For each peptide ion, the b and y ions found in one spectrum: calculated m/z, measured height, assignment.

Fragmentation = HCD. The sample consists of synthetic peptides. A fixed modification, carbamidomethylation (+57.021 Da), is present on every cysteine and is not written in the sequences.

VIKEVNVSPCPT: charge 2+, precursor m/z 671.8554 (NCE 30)
120.066 : 10 y1
213.160 : 40 b2
217.118 : 999 y2
341.255 : 20 b3
377.149 : 160 y3
435.258 : 20 b8²⁺
470.297 : 70 b4
474.202 : 280 y4
483.785 : 10 b9²⁺
561.234 : 280 y5
569.366 : 80 b5
683.409 : 60 b6
774.345 : 20 y7
782.477 : 220 b7
869.509 : 170 b8
1126.593 : 170 b10
1130.551 : 60 y10

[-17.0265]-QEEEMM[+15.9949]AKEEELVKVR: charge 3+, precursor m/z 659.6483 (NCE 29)
175.119 : 350 y1
241.082 : 679 b2
251.179 : 70 y4²⁺
274.187 : 220 y2
307.721 : 220 y5²⁺
370.124 : 350 b3
372.242 : 250 y6²⁺
402.282 : 490 y3
436.764 : 120 y7²⁺
499.167 : 569 b4
501.285 : 60 y8²⁺
501.351 : 719 y4
565.332 : 340 y9²⁺
600.851 : 569 y10²⁺
614.435 : 400 y5
630.208 : 180 b5
674.369 : 999 y11²⁺
682.255 : 80 b11²⁺
739.889 : 829 y12²⁺
743.477 : 270 y6
777.243 : 150 b6
804.410 : 400 y13²⁺
848.280 : 90 b7
868.932 : 160 y14²⁺
872.520 : 180 y7
1001.563 : 260 y8
1105.418 : 110 b9
1234.460 : 130 b10
1363.503 : 210 b11

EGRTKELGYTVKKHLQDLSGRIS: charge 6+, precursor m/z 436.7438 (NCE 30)
106.050 : 90 y1
110.071 : 60 immonium H
219.134 : 40 y2
260.148 : 70 y5²⁺
286.661 : 10 b5²⁺
343.172 : 20 b3
351.182 : 70 b6²⁺
375.235 : 80 y3
407.725 : 50 b7²⁺
432.257 : 999 y4
436.235 : 40 b8²⁺
444.220 : 10 b4
517.767 : 40 b9²⁺
519.289 : 559 y5
568.291 : 50 b10²⁺
572.315 : 90 b5
580.997 : 50 b15³⁺
582.328 : 30 y15³⁺
617.825 : 10 b11²⁺
623.683 : 30 b16³⁺
627.352 : 20 y11²⁺
632.373 : 10 y6
662.025 : 100 b17³⁺
701.358 : 30 b6
814.442 : 10 b7
871.463 : 10 b8

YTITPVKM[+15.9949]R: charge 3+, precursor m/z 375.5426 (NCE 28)
175.119 : 133 y1
265.118 : 100 b2
275.163 : 17 y4²⁺
322.154 : 33 y2
323.689 : 999 y5²⁺
374.213 : 649 y6²⁺
430.755 : 150 y7²⁺
450.249 : 200 y3
479.250 : 33 b4
481.279 : 549 y8²⁺
549.318 : 100 y4
646.370 : 749 y5
747.418 : 283 y6

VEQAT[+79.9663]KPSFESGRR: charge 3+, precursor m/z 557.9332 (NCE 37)
175.119 : 330 y1
229.118 : 250 b2
238.140 : 140 y4²⁺
357.177 : 80 b3
376.196 : 30 y6²⁺
428.214 : 40 b4
468.238 : 999 y8²⁺
475.274 : 70 y4
532.286 : 340 y9²⁺
604.316 : 70 y5
838.417 : 40 y7
935.469 : 260 y8

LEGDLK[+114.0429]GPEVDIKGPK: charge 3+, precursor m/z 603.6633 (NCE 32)
147.113 : 40 y1
243.134 : 310 b2
244.166 : 70 y2
301.187 : 210 y3
378.734 : 20 y7²⁺
415.182 : 80 b4
429.282 : 130 y4
491.782 : 110 y9²⁺
520.293 : 140 y10²⁺
527.264 : 20 b9²⁺
528.266 : 190 b5
542.366 : 160 y5
641.362 : 290 y11²⁺
657.393 : 190 y6
697.904 : 150 y12²⁺
755.417 : 80 y13²⁺
756.461 : 220 y7
770.404 : 30 b6
783.412 : 20 b14²⁺
783.928 : 350 y14²⁺
827.426 : 20 b7
848.449 : 180 y15²⁺
885.504 : 80 y8
982.557 : 360 y9
1039.578 : 999 y10
1053.521 : 20 b9
1281.716 : 60 y11

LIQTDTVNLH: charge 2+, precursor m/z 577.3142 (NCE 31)
156.077 : 999 y1
227.175 : 480 b2
269.161 : 210 y2
355.234 : 200 b3
383.204 : 500 y3
464.230 : 150 y8²⁺
482.272 : 200 y4
583.320 : 280 y5
698.347 : 320 y6
799.394 : 719 y7
927.453 : 529 y8